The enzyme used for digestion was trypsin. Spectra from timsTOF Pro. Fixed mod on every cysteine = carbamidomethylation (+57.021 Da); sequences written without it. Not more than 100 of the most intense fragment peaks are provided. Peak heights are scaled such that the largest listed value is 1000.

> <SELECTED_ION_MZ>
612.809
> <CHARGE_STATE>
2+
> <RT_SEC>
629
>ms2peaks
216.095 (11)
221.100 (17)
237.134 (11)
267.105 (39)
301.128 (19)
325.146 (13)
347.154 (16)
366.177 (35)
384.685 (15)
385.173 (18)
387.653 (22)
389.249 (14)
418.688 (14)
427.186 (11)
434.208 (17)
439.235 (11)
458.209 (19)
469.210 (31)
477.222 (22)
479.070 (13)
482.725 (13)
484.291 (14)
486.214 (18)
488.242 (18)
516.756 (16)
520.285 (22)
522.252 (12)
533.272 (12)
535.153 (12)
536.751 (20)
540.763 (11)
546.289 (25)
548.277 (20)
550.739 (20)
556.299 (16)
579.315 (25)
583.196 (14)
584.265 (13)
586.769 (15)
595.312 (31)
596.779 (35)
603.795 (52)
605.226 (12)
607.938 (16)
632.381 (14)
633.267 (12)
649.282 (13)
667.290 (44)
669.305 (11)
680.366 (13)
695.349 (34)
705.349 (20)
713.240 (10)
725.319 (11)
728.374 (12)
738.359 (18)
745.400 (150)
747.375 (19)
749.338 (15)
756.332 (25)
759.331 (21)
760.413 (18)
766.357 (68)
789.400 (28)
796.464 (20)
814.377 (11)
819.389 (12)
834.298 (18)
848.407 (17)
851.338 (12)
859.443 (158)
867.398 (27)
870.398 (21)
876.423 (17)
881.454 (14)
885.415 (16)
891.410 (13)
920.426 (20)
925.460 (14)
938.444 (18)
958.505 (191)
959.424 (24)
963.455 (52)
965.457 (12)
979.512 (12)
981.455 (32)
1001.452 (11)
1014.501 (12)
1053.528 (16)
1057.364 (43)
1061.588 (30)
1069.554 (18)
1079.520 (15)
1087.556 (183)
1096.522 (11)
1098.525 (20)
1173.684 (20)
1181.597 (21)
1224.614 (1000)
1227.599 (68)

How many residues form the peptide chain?
A total of 10 residues.

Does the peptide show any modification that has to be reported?
Negative.

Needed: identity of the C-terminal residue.
It is arginine (R).

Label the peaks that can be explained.
b2 (267.105); b3 (366.177); y3 (389.249); b7^2 (418.688); b8^2 (469.210); b9-18^2 (516.756); y4 (520.285); prec-18^2 (603.795); y6-17 (728.374); y6 (745.400); y7 (859.443); y8 (958.505); y9-18 (1069.554); y9 (1087.556); prec (1224.614)

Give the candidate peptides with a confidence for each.
HEVNPQMTLR
Match confidence: near certain

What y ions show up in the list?
y3, y4, y6, y7, y8 and y9.